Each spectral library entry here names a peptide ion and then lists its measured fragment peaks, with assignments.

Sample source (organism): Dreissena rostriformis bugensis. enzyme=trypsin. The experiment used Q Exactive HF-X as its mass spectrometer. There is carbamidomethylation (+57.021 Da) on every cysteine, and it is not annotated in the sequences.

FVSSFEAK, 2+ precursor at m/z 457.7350
-----
x=102.055 y=5 (E immonium)
x=104.053 y=7
x=110.071 y=13
x=112.087 y=3
x=116.071 y=3
x=120.081 y=100 (F immonium)
x=129.102 y=36 (y1-H2O)
x=130.087 y=11 (y1-NH3)
x=131.118 y=9
x=136.075 y=25
x=143.117 y=9
x=147.113 y=24 (y1)
x=155.081 y=3
x=157.097 y=5
x=157.133 y=4
x=158.092 y=4
x=159.092 y=4
x=169.133 y=5
x=171.113 y=6
x=171.149 y=11
x=173.092 y=3
x=175.119 y=34
x=181.097 y=7
x=183.149 y=5
x=185.164 y=7
x=187.108 y=5
x=187.144 y=5
x=197.129 y=4
x=199.108 y=7
x=199.144 y=6
x=200.139 y=7 (y2-H2O)
x=201.124 y=11 (y2-NH3)
x=207.112 y=9
x=210.025 y=4
x=211.144 y=5
x=213.160 y=4
x=214.607 y=4
x=215.139 y=5
x=218.150 y=17 (y2)
x=219.149 y=59 (a2)
x=225.123 y=5
x=226.154 y=4
x=228.135 y=4
x=235.107 y=5
x=242.150 y=22
x=244.166 y=19
x=247.144 y=8 (b2)
x=251.150 y=3
x=255.145 y=3
x=260.197 y=14
x=262.150 y=5
x=268.165 y=5
x=272.172 y=54
x=277.118 y=8
x=294.181 y=7
x=304.128 y=9
x=307.142 y=7
x=311.173 y=8
x=329.181 y=7 (y3-H2O)
x=339.165 y=4
x=347.191 y=6 (y3)
x=348.153 y=4 (internal FEA)
x=361.212 y=4
x=371.229 y=5
x=378.180 y=8
x=399.222 y=4
x=401.709 y=3
x=422.736 y=3
x=423.186 y=3
x=440.287 y=6
x=451.183 y=7 (internal SSFE)
x=484.322 y=5
x=485.327 y=11
x=494.262 y=3 (y4)
x=522.221 y=4
x=524.284 y=4
x=525.285 y=4
x=538.298 y=5
x=554.304 y=3
x=555.360 y=6
x=556.368 y=9
x=557.367 y=10
x=574.303 y=19
x=581.294 y=5 (y5)
x=595.313 y=5
x=596.317 y=5
x=602.312 y=3
x=628.329 y=5
x=631.368 y=4
x=643.251 y=3
x=656.441 y=4
x=668.323 y=40 (y6)
x=673.371 y=7
x=674.364 y=6
x=679.341 y=6
x=685.345 y=5
x=715.392 y=5
x=746.434 y=5
x=747.424 y=3
x=767.391 y=9 (y7)
-----
Confidence: 0.99

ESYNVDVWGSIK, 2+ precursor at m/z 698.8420
-----
x=101.071 y=8
x=102.055 y=12 (a1)
x=110.072 y=40
x=115.086 y=10
x=120.081 y=29
x=129.066 y=8
x=129.102 y=38 (y1-H2O)
x=130.065 y=16
x=130.086 y=13 (y1-NH3)
x=132.081 y=12
x=136.076 y=89 (Y immonium)
x=143.118 y=5
x=147.113 y=24 (y1)
x=159.092 y=100 (W immonium)
x=171.077 y=7
x=173.128 y=6
x=175.119 y=14
x=183.113 y=7
x=183.150 y=6
x=185.164 y=10
x=187.086 y=22
x=187.106 y=8
x=187.144 y=7
x=189.088 y=7 (a2)
x=197.128 y=5
x=199.071 y=9 (b2-H2O)
x=199.180 y=8
x=200.139 y=15
x=201.123 y=6
x=204.113 y=12
x=210.025 y=5
x=213.159 y=6
x=213.643 y=10
x=215.138 y=6
x=216.097 y=5
x=217.082 y=8 (b2)
x=221.102 y=5
x=223.107 y=8
x=226.118 y=32
x=240.135 y=5
x=246.155 y=14
x=249.095 y=16
x=260.139 y=17
x=260.197 y=15 (y2)
x=267.109 y=11
x=273.136 y=18
x=278.114 y=21
x=282.181 y=5
x=284.101 y=6
x=288.135 y=11
x=301.129 y=12
x=318.148 y=5
x=323.134 y=9
x=324.147 y=8
x=340.161 y=17
x=362.132 y=6 (b3-H2O)
x=404.253 y=16 (y4)
x=410.747 y=6
x=427.682 y=6
x=431.157 y=10
x=438.186 y=7
x=453.190 y=6
x=476.180 y=8 (b4-H2O)
x=490.204 y=6
x=504.713 y=9
x=509.209 y=8
x=526.242 y=17
x=554.235 y=21
x=575.248 y=7 (b5-H2O)
x=590.330 y=24 (y5)
x=631.377 y=18
x=689.395 y=17 (y6)
x=690.364 y=6
x=705.365 y=6
x=712.317 y=10
x=730.443 y=14
x=740.314 y=21
x=777.380 y=7
x=782.412 y=16
x=804.423 y=33 (y7)
x=809.343 y=8
x=818.454 y=5
x=826.359 y=6
x=836.346 y=6
x=837.329 y=11
x=841.454 y=6
x=843.534 y=6
x=854.358 y=48
x=861.351 y=12
x=903.500 y=17 (y8)
x=904.491 y=10
x=934.468 y=5
x=942.485 y=7
x=1000.508 y=7 (y9-NH3)
x=1017.527 y=15 (y9)
x=1034.518 y=15
x=1073.465 y=10
x=1079.473 y=7
x=1137.454 y=15
x=1193.510 y=8
-----
Confidence: 0.99